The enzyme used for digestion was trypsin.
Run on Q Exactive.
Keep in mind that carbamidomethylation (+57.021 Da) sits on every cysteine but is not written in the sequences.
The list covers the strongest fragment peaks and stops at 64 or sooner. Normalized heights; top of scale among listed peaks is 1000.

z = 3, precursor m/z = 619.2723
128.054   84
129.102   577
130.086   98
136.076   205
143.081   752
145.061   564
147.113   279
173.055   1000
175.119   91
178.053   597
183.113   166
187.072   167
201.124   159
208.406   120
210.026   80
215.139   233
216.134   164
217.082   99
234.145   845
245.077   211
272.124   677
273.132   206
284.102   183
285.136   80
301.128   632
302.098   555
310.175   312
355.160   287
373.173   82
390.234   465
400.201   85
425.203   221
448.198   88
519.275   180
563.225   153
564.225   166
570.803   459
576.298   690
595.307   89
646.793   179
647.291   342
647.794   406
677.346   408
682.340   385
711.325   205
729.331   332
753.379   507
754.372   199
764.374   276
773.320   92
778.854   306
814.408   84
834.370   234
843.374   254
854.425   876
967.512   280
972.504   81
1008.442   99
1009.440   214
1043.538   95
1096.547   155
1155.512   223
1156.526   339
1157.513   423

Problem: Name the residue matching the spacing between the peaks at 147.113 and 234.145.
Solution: With a residue mass of 87.032, serine (S) matches the gap of 87.032.

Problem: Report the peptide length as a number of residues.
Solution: Its length is 17 residues.

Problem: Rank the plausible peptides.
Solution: GDEVYHFDESTGEGVSK
Probability correct: 0.99

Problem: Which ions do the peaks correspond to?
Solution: 129.102 [y1-H2O], 130.086 [y1-NH3], 136.076 [immonium Y], 145.061 [a2], 147.113 [y1], 173.055 [b2], 216.134 [y2-H2O], 234.145 [y2], 302.098 [b3], 373.173 [internal-EGVS], 390.234 [y4], 448.198 [internal-YHF], 519.275 [y5], 563.225 [internal-YHFD], 564.225 [b5], 576.298 [y6], 646.793 [y12^2+], 677.346 [y7], 764.374 [y8], 1008.442 [y10], 1155.512 [y11]
Probably co-isolated: AAELTASAVDYK [z=2] - 143.081 [b2], 272.124 [b3], 310.175 [y2], 425.203 [y3], 595.307 [y5], 682.340 [y6], 753.379 [y7], 854.425 [y8], 967.512 [y9], 1096.547 [y10]